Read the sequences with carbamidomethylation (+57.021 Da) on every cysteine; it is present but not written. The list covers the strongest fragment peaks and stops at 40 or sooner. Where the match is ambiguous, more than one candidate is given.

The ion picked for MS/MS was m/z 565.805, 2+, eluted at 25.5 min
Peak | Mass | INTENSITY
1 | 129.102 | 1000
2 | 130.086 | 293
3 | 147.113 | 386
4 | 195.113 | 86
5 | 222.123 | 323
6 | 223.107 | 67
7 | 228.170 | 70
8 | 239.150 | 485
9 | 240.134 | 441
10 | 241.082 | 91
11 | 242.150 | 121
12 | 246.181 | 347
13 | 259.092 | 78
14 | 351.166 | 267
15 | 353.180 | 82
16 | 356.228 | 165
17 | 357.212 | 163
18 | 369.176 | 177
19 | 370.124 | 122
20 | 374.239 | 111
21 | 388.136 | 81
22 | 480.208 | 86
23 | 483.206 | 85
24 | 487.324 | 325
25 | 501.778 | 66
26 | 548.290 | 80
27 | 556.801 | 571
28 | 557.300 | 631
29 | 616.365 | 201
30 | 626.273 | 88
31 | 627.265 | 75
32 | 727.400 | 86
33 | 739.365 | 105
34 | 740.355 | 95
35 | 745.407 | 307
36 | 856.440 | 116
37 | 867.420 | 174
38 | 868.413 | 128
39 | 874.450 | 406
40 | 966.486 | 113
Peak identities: 147.113 y1; 246.181 y2; 374.239 y3; 487.324 y4; 616.365 y5; 745.407 y6; 874.450 y7; 501.778 y8^2; 129.102 y1-H2O; 130.086 y1-NH3; 228.170 y2-H2O; 356.228 y3-H2O; 357.212 y3-NH3; 727.400 y6-H2O; 856.440 y7-H2O; 239.150 b2-H2O; 240.134 b2-NH3; 369.176 b3-NH3; 626.273 b5-H2O; 627.265 b5-NH3; 739.365 b6-H2O; 867.420 b7-H2O; 966.486 b8-H2O; 556.801 prec-H2O^2; 241.082 internal EE-H2O; 242.150 internal LQ; 259.092 internal EE; 370.124 internal EEE-H2O; 388.136 internal EEE; 557.300 prec-H2O^2 13C
Rank 1: QKEEELQVK (99%)
Modifications: none
Calculated monoisotopic mass: 1129.5979 Da
Cleavages seen: 8 of 8
Taxon: Homo sapiens
Observed mass: 1129.595 Da
Stretches of unproven order: none

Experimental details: The sample under study is from Homo sapiens. Fragmentation was carried out by HCD.